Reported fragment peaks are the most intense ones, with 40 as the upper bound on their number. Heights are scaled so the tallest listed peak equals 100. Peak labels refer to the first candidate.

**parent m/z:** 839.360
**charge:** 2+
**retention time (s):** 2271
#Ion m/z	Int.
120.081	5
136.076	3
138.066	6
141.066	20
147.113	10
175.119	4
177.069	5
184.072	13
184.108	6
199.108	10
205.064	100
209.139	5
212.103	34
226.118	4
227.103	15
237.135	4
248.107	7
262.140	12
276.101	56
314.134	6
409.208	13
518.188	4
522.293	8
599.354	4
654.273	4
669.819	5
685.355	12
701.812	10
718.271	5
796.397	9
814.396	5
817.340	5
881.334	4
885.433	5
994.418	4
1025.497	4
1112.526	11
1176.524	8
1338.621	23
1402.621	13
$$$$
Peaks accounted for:
m/z 147.113: y1
m/z 262.140: y2
m/z 409.208: y3
m/z 522.293: y4
m/z 685.355: y5
m/z 814.396: y6
m/z 885.433: y7
m/z 1176.524: y10
m/z 1402.621: y12
m/z 701.812: y12++
m/z 205.064: b2
m/z 276.101: b3
m/z 1025.497: y9-CH4SO
m/z 1112.526: y10-CH4SO
m/z 1338.621: y12-CH4SO
m/z 669.819: y12-CH4SO++
m/z 141.066: b2-CH4SO
m/z 212.103: b3-CH4SO
m/z 177.069: a2
m/z 248.107: a3
m/z 199.108: internal PE-CO
m/z 226.118: internal GAP
m/z 227.103: internal PE
m/z 314.134: internal PES
m/z 518.188: internal PESGM(+15.99)
m/z 120.081: F immonium
m/z 136.076: Y immonium
Possible peptides:
* M(+15.99)GAPESGM(+15.99)AEYLFDK [99%]
Chemical formula: C72H108N16O26S2
Intensity explained: 85%
Bond coverage: 10 of 14
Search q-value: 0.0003
Observed mass: 1676.705 Da
Order not fixed by the main ion series: M1-G2, P4-E5, S6-M8

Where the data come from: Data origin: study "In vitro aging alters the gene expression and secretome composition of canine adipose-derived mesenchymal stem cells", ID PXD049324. Organism of origin: Canis lupus familiaris. Sample conditions: strain: adipose-derived mesenchymal stem cells; material: secretome (conditioned culture medium); health: healthy donor; medium: serum-free DMEM low glucose, 48 h; extract: TCA/deoxycholate protein precipitation, trypsin digest. Protease for the digest: trypsin. The instrument in this experiment was Q Exactive Plus.